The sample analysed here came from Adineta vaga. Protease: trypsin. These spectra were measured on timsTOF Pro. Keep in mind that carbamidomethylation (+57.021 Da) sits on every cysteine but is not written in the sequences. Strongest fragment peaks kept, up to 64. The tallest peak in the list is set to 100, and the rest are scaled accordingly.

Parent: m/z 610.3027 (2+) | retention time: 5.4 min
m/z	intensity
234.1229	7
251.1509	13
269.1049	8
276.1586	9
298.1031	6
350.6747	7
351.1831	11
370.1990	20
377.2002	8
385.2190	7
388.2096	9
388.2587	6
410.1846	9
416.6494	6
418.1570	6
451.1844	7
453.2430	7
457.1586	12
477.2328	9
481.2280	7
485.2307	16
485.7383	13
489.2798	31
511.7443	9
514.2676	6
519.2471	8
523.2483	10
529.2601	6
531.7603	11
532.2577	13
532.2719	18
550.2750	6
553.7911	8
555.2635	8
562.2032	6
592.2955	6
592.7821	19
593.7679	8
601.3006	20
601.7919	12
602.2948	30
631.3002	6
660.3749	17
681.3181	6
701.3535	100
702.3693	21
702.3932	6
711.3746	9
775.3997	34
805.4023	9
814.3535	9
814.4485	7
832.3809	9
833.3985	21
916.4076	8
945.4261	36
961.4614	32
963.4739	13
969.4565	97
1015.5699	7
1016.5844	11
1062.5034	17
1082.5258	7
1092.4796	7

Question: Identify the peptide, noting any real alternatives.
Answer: HLHMPDKADR [98%]

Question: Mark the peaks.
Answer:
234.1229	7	none
251.1509	13	b2
269.1049	8	none
276.1586	9	none
298.1031	6	none
350.6747	7	none
351.1831	11	y6(2+)
370.1990	20	b3-H2O
377.2002	8	none
385.2190	7	none
388.2096	9	b3
388.2587	6	none
410.1846	9	none
416.6494	6	none
418.1570	6	none
451.1844	7	none
453.2430	7	none
457.1586	12	none
477.2328	9	none
481.2280	7	none
485.2307	16	y8(2+)
485.7383	13	none
489.2798	31	y4
511.7443	9	none
514.2676	6	none
519.2471	8	b4
523.2483	10	b9(2+)
529.2601	6	none
531.7603	11	none
532.2577	13	none
532.2719	18	none
550.2750	6	none
553.7911	8	none
555.2635	8	none
562.2032	6	none
592.2955	6	none
592.7821	19	none
593.7679	8	none
601.3006	20	precursor-H2O(2+)
601.7919	12	precursor-NH3(2+)
602.2948	30	none
631.3002	6	none
660.3749	17	none
681.3181	6	none
701.3535	100	y6
702.3693	21	none
702.3932	6	none
711.3746	9	none
775.3997	34	none
805.4023	9	none
814.3535	9	none
814.4485	7	none
832.3809	9	none
833.3985	21	none
916.4076	8	none
945.4261	36	none
961.4614	32	none
963.4739	13	none
969.4565	97	y8
1015.5699	7	none
1016.5844	11	none
1062.5034	17	none
1082.5258	7	y9
1092.4796	7	none

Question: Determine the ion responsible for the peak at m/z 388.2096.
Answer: The annotation at m/z 388.2096 is b3, which stands for the first 3 residues (HLH), charge 1+.

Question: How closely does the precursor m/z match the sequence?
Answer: The m/z should be 610.3037 in theory, so the error is -1.6 ppm.